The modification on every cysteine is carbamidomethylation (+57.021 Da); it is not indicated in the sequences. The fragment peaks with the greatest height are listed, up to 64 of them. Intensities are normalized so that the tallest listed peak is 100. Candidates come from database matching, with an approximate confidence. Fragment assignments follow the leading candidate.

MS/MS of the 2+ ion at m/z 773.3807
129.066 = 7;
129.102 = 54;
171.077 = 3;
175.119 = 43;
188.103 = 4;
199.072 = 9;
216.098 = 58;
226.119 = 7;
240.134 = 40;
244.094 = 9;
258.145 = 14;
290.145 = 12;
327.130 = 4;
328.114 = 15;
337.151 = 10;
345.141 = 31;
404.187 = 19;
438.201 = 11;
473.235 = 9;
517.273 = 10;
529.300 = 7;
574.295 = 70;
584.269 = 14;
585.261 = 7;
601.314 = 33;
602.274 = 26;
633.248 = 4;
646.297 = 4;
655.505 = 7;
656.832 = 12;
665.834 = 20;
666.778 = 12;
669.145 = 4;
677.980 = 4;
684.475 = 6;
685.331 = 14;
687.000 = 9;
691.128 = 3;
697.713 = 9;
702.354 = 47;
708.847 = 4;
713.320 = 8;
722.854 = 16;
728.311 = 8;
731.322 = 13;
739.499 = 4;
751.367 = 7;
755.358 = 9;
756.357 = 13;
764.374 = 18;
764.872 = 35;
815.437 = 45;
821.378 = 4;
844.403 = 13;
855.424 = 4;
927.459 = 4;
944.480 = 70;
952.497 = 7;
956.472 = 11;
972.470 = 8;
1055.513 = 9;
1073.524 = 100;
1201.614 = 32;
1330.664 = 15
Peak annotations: 175.119 (y1), 290.145 (y2), 404.187 (y3), 517.273 (y4), 574.295 (y5), 702.354 (y6), 815.437 (y7), 944.480 (y8), 1073.524 (y9), 1201.614 (y10), 601.314 (y10++), 1330.664 (y11), 665.834 (y11++), 722.854 (y12++), 216.098 (b2), 345.141 (b3), 473.235 (b4), 602.274 (b5), 731.322 (b6), 844.403 (b7), 972.470 (b8), 685.331 (y6-NH3), 927.459 (y8-NH3), 1055.513 (y9-H2O), 656.832 (y11-H2O++), 199.072 (b2-NH3), 327.130 (b3-H2O), 328.114 (b3-NH3), 584.269 (b5-H2O), 188.103 (a2), 764.374 (precursor-H2O++), 764.872 (precursor-NH3++), 240.134 (internal-EK-H2O), 244.094 (internal-NE), 258.145 (internal-EK)
Match: TNEKEQ(deam)LQGLNDR
Estimated confidence: 99%
Calculated monoisotopic mass: 1544.7431 Da | Precursor error: +2.4 ppm | Stretches of unproven order: none

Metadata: Organisms in this study: Homo sapiens and Mus musculus. Experimental condition: strain: hiPSC-derived induced neurons; material: induced neurons; time: 3 weeks; extract: postsynaptic density fraction. Digestion enzyme: trypsin. The instrument in this experiment was Q Exactive; ions were fragmented by HCD.